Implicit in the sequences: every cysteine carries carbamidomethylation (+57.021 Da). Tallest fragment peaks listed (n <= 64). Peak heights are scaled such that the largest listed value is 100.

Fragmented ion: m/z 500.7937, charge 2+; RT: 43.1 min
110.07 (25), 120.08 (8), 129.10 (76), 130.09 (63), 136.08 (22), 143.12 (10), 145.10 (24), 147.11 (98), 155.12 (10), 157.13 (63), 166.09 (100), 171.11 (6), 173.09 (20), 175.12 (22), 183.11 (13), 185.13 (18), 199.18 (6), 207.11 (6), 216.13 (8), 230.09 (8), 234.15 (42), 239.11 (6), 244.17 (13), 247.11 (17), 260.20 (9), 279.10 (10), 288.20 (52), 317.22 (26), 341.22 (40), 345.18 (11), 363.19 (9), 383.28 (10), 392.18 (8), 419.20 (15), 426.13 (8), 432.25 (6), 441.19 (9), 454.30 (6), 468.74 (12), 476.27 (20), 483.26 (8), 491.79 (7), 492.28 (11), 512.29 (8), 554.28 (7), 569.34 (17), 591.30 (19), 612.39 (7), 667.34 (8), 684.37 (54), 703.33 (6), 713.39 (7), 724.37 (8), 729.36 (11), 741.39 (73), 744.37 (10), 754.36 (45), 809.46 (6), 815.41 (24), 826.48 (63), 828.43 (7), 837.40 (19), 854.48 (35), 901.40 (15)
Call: RLIGEDGLK
Confidence: almost certain, 99%
PTMs: none | Formula: C43H77N13O14 | Theoretical neutral mass: 999.5713 Da | Matched intensity: 41% | Bonds covered: 5 of 8 | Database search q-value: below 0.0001
Explained peaks: 147.11 is y1, 129.10 is y1-H2O, 741.39 is b7, 826.48 is a8, 130.09 is y1-NH3, 684.37 is b6, 854.48 is b8, 317.22 is y3, 569.34 is b5, 492.28 is precursor-NH3++, 383.28 is b3, 260.20 is y2, 667.34 is b6-NH3, 724.37 is b7-NH3, 713.39 is a7, 491.79 is precursor-H2O++, 432.25 is y4
Probably co-isolated: VM(+15.99)YDLESK (2+), giving 234.15 is y2, 247.11 is b2, 363.19 is y3, 476.27 is y4, 591.30 is y5, 754.36 is y6, 901.40 is y7

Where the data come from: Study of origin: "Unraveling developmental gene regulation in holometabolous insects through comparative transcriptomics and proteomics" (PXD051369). Biological source: Bombyx mori. Recorded for this sample: material: whole animal; time: pupa, day 3 post-pupation; stage: pupa. Digestion enzyme: trypsin. Measured on Orbitrap Exploris 480 (HCD).